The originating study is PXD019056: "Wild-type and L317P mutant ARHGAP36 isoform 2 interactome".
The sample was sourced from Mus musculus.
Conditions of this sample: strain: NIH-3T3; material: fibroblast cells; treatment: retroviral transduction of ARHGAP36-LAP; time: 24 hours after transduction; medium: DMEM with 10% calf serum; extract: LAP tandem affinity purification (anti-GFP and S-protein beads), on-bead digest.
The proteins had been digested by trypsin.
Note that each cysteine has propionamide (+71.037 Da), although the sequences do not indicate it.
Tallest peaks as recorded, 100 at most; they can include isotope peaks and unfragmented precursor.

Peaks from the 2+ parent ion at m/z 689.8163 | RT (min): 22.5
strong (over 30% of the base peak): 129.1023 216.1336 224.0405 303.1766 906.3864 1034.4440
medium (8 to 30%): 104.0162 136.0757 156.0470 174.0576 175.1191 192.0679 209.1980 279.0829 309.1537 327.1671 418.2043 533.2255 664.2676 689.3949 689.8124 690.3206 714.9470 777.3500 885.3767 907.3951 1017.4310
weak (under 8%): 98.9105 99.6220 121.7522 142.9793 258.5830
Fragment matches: y1+ +R = 175.1191, y2+ +Q = 303.1766, y3+ +D = 418.2043, y4+ +D = 533.2255, y5+ +M = 664.2676, y6+ +I = 777.3500, y7+ +E = 906.3864, y8+ +Q = 1034.4440, y8-NH3+ = 1017.4310, b3-H2O+ = 327.1671, parent++ = 689.8124, internal SK = 216.1336, y7+ isotope = 907.3951
Candidates, best first:
  [Acetyl]-SSKQEIMDDQR | near certain, 98%
Molecular formula: C54H91N17O23S
Mass error: -1.0 ppm
Bonds covered: 8 of 10
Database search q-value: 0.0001